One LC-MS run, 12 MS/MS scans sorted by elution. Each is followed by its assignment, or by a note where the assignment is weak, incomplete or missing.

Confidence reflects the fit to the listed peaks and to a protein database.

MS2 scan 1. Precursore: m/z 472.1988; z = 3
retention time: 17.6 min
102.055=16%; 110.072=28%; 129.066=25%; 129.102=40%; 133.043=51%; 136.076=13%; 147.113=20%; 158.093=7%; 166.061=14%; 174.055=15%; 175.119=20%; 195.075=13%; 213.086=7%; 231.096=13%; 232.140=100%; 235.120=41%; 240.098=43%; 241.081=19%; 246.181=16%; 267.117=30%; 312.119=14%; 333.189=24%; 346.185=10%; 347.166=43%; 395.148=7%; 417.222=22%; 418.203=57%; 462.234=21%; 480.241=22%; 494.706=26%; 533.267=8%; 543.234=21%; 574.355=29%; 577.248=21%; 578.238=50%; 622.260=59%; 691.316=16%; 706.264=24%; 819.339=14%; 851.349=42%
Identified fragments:
- y1, 175.119
- y2, 232.140
- y3, 347.166
- y4, 418.203
- y5, 578.238
- y6, 691.316
- y7, 851.349
- y8²⁺, 494.706
- y9²⁺, 543.234
- y1-NH3, 158.093
- b2-H2O, 241.081
- b3-H2O, 312.119
- b6-H2O, 706.264
- b7-H2O, 819.339
- a1, 102.055
- a2, 231.096
- internal PH, 235.120
- internal PHC[+57.0215], 395.148
- imm H, 110.072
- imm C(cam), 133.043
Best match: EQ[+0.9840]APHC[+57.0215]IC[+57.0215]AN[+0.9840]GR
Conf.: 0.80

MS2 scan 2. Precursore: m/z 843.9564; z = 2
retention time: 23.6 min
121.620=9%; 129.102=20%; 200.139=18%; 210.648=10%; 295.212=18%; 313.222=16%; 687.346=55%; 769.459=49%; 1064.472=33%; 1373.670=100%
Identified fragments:
- y8, 1064.472
- y11, 1373.670
- y11²⁺, 687.346
- b2, 200.139
- b3, 313.222
- b3-H2O, 295.212
Best match: AKIPLVTNEEC[+57.0215]QKR as its M+1 isotope
Conf.: 0.60

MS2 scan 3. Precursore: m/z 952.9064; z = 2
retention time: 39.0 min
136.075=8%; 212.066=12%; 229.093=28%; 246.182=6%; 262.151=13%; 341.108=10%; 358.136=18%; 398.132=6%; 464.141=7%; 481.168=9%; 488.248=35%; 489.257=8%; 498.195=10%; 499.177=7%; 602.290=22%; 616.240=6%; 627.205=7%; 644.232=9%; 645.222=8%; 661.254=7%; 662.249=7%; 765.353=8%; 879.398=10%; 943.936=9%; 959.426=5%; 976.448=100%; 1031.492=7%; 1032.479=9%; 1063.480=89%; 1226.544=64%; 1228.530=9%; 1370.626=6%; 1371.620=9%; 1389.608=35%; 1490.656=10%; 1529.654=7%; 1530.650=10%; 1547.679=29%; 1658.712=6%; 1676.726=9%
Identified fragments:
- y2, 262.151
- y4, 488.248
- y5, 602.290
- y6, 765.353
- y7, 879.398
- y8, 976.448
- y9, 1063.480
- y10, 1226.544
- y11, 1389.608
- y12, 1490.656
- y13, 1547.679
- y14, 1676.726
- b2, 229.093
- b3, 358.136
- y8-NH3, 959.426
- y13-H2O, 1529.654
- y13-NH3, 1530.650
- y14-H2O, 1658.712
- b2-NH3, 212.066
- b3-NH3, 341.108
- b4-NH3, 398.132
- b5-H2O, 498.195
- b5-NH3, 499.177
- b6-H2O, 661.254
- imm Y, 136.075
Best match: NNEGTYYSPNYNPQ[+0.9840]SR
Conf.: 0.98

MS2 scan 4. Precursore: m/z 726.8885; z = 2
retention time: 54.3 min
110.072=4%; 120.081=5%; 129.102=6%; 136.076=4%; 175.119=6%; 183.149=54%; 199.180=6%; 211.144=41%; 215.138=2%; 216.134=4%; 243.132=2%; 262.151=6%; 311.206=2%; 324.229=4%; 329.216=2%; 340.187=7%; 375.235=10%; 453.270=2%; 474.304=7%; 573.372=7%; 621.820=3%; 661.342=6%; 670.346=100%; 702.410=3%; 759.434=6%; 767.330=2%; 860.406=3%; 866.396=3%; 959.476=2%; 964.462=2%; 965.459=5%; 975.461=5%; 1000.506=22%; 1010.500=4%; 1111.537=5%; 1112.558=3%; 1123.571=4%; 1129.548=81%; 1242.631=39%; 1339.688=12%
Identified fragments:
- y1, 175.119
- y2, 262.151
- y3, 375.235
- y4, 474.304
- y5, 573.372
- y6, 702.410
- y7, 759.434
- y10, 1000.506
- y11, 1129.548
- y12, 1242.631
- y12²⁺, 621.820
- y13, 1339.688
- y13²⁺, 670.346
- b2, 211.144
- b3, 324.229
- b4, 453.270
- y11-H2O, 1111.537
- y13-H2O²⁺, 661.342
- a2, 183.149
- internal IE-CO, 215.138
- internal IE, 243.132
- internal PIE, 340.187
Best match: IPIED[-18.0106]GSGEVVLSR
Conf.: 0.50
Other candidates: IPIEDGS[-18.0106]GEVVLSR (confidence 0.40)
Localization is not certain.

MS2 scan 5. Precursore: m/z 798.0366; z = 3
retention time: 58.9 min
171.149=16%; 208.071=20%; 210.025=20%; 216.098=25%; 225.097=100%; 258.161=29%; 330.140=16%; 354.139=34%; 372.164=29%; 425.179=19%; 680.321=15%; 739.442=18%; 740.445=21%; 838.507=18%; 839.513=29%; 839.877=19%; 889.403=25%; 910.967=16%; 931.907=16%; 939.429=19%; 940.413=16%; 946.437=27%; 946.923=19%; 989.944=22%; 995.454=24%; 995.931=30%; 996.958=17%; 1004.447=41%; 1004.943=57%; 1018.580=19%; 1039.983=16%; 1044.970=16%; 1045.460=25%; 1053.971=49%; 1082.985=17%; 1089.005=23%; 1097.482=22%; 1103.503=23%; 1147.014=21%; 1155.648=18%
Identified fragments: none made
Best match: no confident match

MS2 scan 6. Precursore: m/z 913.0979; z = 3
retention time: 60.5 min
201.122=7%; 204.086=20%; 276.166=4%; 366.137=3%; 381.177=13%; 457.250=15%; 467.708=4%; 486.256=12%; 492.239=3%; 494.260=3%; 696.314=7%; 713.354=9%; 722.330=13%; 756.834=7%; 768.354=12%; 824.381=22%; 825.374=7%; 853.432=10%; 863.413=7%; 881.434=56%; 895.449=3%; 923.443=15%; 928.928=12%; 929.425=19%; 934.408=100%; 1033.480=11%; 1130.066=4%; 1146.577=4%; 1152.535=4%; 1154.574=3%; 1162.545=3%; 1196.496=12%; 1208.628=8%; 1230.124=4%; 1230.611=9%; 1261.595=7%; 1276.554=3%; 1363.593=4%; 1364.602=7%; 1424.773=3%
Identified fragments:
- y2, 276.166
- y4, 492.239
- y6, 722.330
- y8, 934.408
- y8²⁺, 467.708
- y9, 1033.480
- y11, 1276.554
- y12, 1363.593
- y17²⁺, 928.928
- y21²⁺, 1162.545
- b7, 768.354
- b8, 881.434
- b11, 1146.577
- b12, 1261.595
- internal LS, 201.122
- internal PPAD, 381.177
- internal PPADL, 494.260
- y17²⁺ 13C, 929.425
Best match: EGVQKED[-18.0106]IPPADLSDQVPDTESETR
Conf.: 0.50
Other candidates: EGVQKE[-18.0106]DIPPADLSDQVPDTESETR (confidence 0.35)
Localization is not certain.

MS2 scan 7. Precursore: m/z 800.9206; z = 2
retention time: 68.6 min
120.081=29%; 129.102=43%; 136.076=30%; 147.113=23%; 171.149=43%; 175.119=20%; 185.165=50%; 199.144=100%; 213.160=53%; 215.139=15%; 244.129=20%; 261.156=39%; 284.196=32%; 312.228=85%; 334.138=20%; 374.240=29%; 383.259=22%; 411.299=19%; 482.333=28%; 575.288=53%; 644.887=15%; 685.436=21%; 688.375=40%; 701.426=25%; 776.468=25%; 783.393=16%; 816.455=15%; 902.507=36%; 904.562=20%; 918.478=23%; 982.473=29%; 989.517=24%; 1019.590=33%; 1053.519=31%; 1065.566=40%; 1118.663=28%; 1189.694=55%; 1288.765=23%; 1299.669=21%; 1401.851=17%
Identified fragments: none made
Best match: unassigned

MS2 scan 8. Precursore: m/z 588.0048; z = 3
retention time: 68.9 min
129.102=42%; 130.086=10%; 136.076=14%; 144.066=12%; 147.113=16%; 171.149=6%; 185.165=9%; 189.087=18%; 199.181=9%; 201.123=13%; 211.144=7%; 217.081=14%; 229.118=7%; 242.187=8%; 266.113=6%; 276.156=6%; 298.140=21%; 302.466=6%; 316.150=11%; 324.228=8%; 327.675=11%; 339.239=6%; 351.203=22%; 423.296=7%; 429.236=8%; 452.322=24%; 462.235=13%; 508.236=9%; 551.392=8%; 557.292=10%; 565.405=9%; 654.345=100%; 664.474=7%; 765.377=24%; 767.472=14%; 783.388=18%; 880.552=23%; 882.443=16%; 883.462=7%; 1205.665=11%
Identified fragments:
- y1, 147.113
- y2, 276.156
- y5, 557.292
- y6, 654.345
- y6²⁺, 327.675
- y7, 783.388
- y8, 882.443
- y11, 1205.665
- b2, 217.081
- b3, 316.150
- b4, 429.236
- b7, 767.472
- b8, 880.552
- y1-H2O, 129.102
- y1-NH3, 130.086
- y7-H2O, 765.377
- b3-H2O, 298.140
- a2, 189.087
- internal TV, 201.123
- internal PL, 211.144
- internal VE, 229.118
- internal IK, 242.187
- internal PE[-18.0106]G, 266.113
- internal PLL, 324.228
- internal IKP, 339.239
- internal PLLV, 423.296
- internal IKPL, 452.322
- internal PE[-18.0106]GLE, 508.236
Best match: DTVIKPLLVEPE[-18.0106]GLEK
Conf.: 0.80
Other candidates: DTVIKPLLVEPEGLE[-18.0106]K (confidence 0.05)
Localization is not certain.

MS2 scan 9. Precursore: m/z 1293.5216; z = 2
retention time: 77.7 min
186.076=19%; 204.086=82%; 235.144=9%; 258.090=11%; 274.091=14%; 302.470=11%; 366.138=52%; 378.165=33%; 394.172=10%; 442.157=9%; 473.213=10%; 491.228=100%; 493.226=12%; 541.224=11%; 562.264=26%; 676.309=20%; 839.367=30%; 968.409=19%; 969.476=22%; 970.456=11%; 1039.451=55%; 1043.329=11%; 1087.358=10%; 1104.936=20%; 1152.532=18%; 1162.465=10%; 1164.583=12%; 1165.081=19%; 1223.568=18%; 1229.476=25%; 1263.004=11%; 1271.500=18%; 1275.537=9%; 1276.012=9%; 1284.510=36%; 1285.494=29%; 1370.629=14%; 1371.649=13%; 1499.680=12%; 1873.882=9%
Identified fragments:
- y3, 394.172
- y4, 491.228
- y5, 562.264
- y6, 676.309
- y7, 839.367
- y8, 968.409
- y9, 1039.451
- y10, 1152.532
- y11, 1223.568
- y12, 1370.629
- y13, 1499.680
- y18²⁺, 1104.936
- y19²⁺, 1162.465
- b3, 378.165
- b4, 541.224
- b8, 1087.358
- y4-H2O, 473.213
- a2, 235.144
- precursor-H2O²⁺, 1284.510
- internal PC[+57.0215], 258.090
- internal YDY, 442.157
Best match: VYDYYETDEFAIAEYNAPC[+57.0215]SK and a calcium ion in place of two protons (+37.947 Da), position not fixed by the fragments
Conf.: 0.90

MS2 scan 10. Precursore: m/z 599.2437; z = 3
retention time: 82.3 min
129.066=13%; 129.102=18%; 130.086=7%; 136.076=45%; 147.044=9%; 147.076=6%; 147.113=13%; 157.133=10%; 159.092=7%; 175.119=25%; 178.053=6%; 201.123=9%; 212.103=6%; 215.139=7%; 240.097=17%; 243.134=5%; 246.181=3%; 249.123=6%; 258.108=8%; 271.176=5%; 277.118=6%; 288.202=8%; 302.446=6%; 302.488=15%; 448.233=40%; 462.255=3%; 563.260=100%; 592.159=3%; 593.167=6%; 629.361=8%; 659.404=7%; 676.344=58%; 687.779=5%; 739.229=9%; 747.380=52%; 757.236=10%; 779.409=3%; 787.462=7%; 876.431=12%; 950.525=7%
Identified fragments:
- y1, 175.119
- y2, 288.202
- y3, 448.233
- y4, 563.260
- y5, 676.344
- y6, 747.380
- y7, 876.431
- b2, 258.108
- b6, 757.236
- y2-NH3, 271.176
- b2-H2O, 240.097
- b5-H2O, 592.159
- b6-H2O, 739.229
- imm Y, 136.076
Best match: EQLGEFYEALDC[+57.0215]LR with an iron(III) ion in place of three protons (+52.911 Da) (unlocalised)
Conf.: 0.90

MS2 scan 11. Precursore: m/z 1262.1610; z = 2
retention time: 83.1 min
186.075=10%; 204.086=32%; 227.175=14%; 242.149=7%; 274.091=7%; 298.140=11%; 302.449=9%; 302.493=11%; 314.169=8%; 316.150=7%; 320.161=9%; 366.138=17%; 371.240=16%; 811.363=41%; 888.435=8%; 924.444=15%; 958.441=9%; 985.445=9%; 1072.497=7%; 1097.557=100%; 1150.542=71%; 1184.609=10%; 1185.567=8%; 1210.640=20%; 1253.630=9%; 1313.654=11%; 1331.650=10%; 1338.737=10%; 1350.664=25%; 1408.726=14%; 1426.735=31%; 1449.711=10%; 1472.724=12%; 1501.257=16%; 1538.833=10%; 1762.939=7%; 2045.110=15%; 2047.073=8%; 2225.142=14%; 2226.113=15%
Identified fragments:
- y10, 1097.557
- y11, 1210.640
- y12, 1338.737
- y14, 1538.833
- y20, 2225.142
- b10, 985.445
- b12, 1185.567
- b13, 1313.654
- b14, 1426.735
- b14-H2O, 1408.726
- precursor-NH3²⁺, 1253.630
- internal EVS-H2O, 298.140
- internal EVS, 316.150
Best match: PSGGEVSEELSLKLPPNVVEESAR
Conf.: 0.90

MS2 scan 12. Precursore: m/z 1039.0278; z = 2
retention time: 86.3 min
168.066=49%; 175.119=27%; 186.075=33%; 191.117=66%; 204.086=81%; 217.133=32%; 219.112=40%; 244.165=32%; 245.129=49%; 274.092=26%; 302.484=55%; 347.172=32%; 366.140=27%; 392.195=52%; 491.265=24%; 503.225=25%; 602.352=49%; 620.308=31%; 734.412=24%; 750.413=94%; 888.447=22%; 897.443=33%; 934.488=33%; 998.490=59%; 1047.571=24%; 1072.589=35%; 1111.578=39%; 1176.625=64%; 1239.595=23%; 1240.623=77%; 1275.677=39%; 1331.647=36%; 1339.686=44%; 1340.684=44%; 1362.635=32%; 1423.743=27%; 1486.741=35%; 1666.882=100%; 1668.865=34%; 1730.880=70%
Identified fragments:
- y1, 175.119
- y6, 750.413
- y7, 897.443
- y8, 998.490
- y9, 1111.578
- y10, 1240.623
- y11, 1339.686
- y14, 1730.880
- b2, 219.112
- b3, 347.172
- y10-CH4SO, 1176.625
- y14-CH4SO, 1666.882
- a2, 191.117
- internal PFF, 392.195
- internal PFFV, 491.265
- internal PFFVE, 620.308
- y11 13C, 1340.684
Best match: AFQPFFVELTM[+15.9949]P[+15.9949]YSVIR
Conf.: 0.70

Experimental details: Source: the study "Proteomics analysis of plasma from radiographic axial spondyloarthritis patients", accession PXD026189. The sample analysed here came from Homo sapiens. Recorded for this sample: material: depleted plasma; time: baseline; treatment: none (pre-treatment); clinical group: axial spondyloarthritis, non-responder. The proteins underwent trypsin digestion. The measurements were made on Q Exactive HF.